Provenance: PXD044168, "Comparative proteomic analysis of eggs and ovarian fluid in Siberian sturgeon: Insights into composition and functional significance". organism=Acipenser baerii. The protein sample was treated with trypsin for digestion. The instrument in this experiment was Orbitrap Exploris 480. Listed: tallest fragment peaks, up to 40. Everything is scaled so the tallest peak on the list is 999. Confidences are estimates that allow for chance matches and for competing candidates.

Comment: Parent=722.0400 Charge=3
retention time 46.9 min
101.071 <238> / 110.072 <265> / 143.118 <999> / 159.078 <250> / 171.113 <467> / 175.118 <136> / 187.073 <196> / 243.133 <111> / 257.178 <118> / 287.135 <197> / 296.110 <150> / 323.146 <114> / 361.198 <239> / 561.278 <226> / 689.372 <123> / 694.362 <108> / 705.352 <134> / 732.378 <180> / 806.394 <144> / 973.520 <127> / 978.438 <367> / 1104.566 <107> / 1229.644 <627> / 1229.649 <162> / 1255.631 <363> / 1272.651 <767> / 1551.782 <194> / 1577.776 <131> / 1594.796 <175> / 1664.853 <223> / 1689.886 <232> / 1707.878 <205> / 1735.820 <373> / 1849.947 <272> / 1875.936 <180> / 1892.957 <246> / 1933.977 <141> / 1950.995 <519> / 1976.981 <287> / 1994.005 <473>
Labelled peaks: 175.118 y1 +R | 361.198 y2 +W | 561.278 y4 +AE | 732.378 y5 +K[Carbamyl] | 973.520 y7 +QI | 1104.566 y8 +M | 1272.651 y10 +PA | 705.352 y11++ +H | 1594.796 y13 +AN | 1707.878 y14 +L | 1892.957 y16 +GQ | 1994.005 y17 +T | 171.113 b2 +AV | 1255.631 y10-NH3 | 1577.776 y13-NH3 | 1875.936 y16-NH3 | 1976.981 y17-NH3 | 143.118 a2 | 159.078 int TG | 287.135 int TGQ | 323.146 int ANH | 101.071 imm(Q) | 110.072 imm(H)
Interpretation: AVTGQLANHPAMQIK[Carbamyl]AEWR
P(correct): 0.80